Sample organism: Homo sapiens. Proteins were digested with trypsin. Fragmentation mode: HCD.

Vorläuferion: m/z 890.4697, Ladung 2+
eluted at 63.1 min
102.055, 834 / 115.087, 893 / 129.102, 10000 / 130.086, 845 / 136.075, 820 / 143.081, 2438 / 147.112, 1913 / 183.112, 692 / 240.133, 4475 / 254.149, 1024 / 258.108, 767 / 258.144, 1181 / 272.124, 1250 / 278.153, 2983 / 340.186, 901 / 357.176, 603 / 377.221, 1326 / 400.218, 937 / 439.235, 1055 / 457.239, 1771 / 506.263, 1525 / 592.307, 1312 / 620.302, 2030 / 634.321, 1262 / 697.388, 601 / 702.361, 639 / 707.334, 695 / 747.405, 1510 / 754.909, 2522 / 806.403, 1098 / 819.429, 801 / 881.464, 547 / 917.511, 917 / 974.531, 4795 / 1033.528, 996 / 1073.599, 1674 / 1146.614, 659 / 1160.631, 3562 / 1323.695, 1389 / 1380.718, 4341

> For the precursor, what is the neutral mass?
Computed: 1778.925 Da. Method: (m/z − 1.00728) × 2.

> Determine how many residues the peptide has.
Peptide length = 17 residues.

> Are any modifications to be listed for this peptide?
Nope.

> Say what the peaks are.
102.055,imm E
115.087,a2
129.102,y1-18
130.086,y1-17
136.075,imm Y
143.081,b2
147.112,y1
240.133,int(EK-18)
258.108,int(QE)
258.144,int(EK)
272.124,b3
278.153,y2
357.176,int(QEV)
377.221,y3
400.218,b4
457.239,b5
506.263,y4
592.307,a6
620.302,b6
634.321,y5
702.361,b14^2
707.334,b7
747.405,y6
754.909,y14^2
806.403,b8
819.429,y15^2
881.464,precursor-18^2
917.511,y8
974.531,y9
1033.528,b11
1073.599,y10
1146.614,b12
1160.631,y11
1323.695,y12
1380.718,y13

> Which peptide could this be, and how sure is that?
AAEKGYSVGGLLQEVMK
Chance of being right: 0.99

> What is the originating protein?
A-kinase anchor protein 4 (AKAP4, Q5JQC9), residues 811 to 827.